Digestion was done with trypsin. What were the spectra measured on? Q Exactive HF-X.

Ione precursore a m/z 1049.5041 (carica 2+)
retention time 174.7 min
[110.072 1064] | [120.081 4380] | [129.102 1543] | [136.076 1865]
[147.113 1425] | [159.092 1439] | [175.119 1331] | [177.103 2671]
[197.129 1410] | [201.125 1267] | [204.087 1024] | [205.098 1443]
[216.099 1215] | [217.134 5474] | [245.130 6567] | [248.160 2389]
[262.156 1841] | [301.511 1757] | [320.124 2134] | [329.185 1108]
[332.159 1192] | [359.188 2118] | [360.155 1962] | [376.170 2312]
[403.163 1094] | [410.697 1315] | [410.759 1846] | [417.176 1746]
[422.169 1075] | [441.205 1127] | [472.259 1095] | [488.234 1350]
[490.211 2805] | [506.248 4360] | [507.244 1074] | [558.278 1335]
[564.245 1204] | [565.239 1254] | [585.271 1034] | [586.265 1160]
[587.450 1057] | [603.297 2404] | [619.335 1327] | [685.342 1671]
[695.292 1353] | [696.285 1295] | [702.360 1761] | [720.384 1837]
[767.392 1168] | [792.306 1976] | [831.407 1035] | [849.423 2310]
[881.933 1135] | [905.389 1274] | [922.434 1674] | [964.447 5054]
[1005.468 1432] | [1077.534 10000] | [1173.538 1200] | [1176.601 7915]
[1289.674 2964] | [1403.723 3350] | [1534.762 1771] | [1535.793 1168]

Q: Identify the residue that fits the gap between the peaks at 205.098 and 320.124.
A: The spacing of 115.026 matches aspartate (D), whose residue mass is 115.027.

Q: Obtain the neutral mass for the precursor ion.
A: 2096.994 Da, where the mass equals 2 times (m/z − 1.00728).

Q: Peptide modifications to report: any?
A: The answer is no.

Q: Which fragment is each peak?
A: 120.081 Imm-F, 129.102 y1-H2O, 147.113 y1, 177.103 a2, 205.098 b2, 217.134 internal-PF-CO, 245.130 internal-PF, 248.160 y2, 320.124 b3, 359.188 y3-H2O, 360.155 internal-FDP, 376.170 internal-PFM, 417.176 b4, 488.234 y4-H2O, 490.211 internal-PFMN, 506.248 y4, 564.245 b5, 603.297 internal-PFMNL, 619.335 y5, 695.292 b6, 702.360 y12^2, 720.384 y6, 792.306 b7-NH3, 831.407 y7-H2O, 849.423 y7, 905.389 b8-NH3, 964.447 y8, 1077.534 y9, 1176.601 y10, 1289.674 y11, 1403.723 y12, 1534.762 y13

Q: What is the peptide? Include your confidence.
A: GFDPFMNLVIDETIEETK, very strong, 99%

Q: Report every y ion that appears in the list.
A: y1, y2, y4, y5, y6, y7, y8, y9, y10, y11, y12 and y13.

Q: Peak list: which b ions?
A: b2, b3, b4, b5 and b6.